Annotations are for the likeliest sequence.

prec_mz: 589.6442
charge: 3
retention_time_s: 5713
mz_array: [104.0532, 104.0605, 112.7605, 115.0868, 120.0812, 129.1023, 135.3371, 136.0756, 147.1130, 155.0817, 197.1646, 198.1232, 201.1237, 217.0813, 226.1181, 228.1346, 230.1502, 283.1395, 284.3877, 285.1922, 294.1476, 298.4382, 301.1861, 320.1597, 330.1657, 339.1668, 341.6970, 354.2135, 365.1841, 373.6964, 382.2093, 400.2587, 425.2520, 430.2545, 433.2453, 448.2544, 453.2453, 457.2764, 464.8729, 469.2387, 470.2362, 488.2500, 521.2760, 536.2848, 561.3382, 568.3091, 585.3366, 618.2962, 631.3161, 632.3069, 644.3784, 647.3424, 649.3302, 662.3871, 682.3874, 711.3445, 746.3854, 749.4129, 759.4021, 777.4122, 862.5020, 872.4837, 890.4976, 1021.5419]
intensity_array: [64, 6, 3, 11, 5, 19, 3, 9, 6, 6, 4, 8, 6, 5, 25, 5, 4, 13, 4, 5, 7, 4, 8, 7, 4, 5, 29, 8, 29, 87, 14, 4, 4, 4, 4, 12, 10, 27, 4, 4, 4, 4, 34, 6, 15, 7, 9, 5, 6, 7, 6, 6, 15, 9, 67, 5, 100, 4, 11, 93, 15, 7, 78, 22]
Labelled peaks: 104.0532 = imm M, 129.1023 = y(1)-H2O, 136.0756 = imm Y, 147.1130 = y(1), 198.1232 = internal PQ-CO, 217.0813 = internal TD, 226.1181 = internal PQ, 228.1346 = internal GVA, 230.1502 = y(2)-CH4SO, 283.1395 = internal PQG, 285.1922 = b(3), 294.1476 = y(2), 301.1861 = y(3)-CH4SO, 320.1597 = internal GVY, 330.1657 = internal LTD, 341.6970 = y(7)-CH4SO²⁺, 365.1841 = y(3), 373.6964 = y(7)²⁺, 382.2093 = internal PQGV, 433.2453 = internal GVYL, 448.2544 = b(4), 453.2453 = internal PQGVA, 457.2764 = y(5)-CH4SO, 521.2760 = y(5), 561.3382 = b(5), 568.3091 = parent-CH4SO³⁺, 585.3366 = y(6)-CH4SO, 632.3069 = y(6)-NH3, 644.3784 = b(6)-H2O, 649.3302 = y(6), 662.3871 = b(6), 682.3874 = y(7)-CH4SO, 746.3854 = y(7), 749.4129 = a(7), 759.4021 = b(7)-H2O, 777.4122 = b(7), 862.5020 = a(8), 872.4837 = b(8)-H2O, 890.4976 = b(8), 1021.5419 = b(9)
Putative peptide: KGVYLTDIMPQGVAM[Oxidation]K 99%
Mods: oxidation on M15
Chemical formula: C78H131N19O23S2
Error: +0.1 ppm
Matched intensity: 88%
Cleavages seen: 12 of 15
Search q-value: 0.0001
Protein match: Na(+)/H(+) exchange regulatory cofactor NHE-RF3 (Pdzk1, Q9JIL4)

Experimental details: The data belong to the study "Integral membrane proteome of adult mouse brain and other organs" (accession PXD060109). The sample was obtained from Mus musculus. Conditions of this sample: genotype: wild type; material: kidney; extract: integral membrane fraction (carbonate-extracted); time: adult. Digestion: trypsin.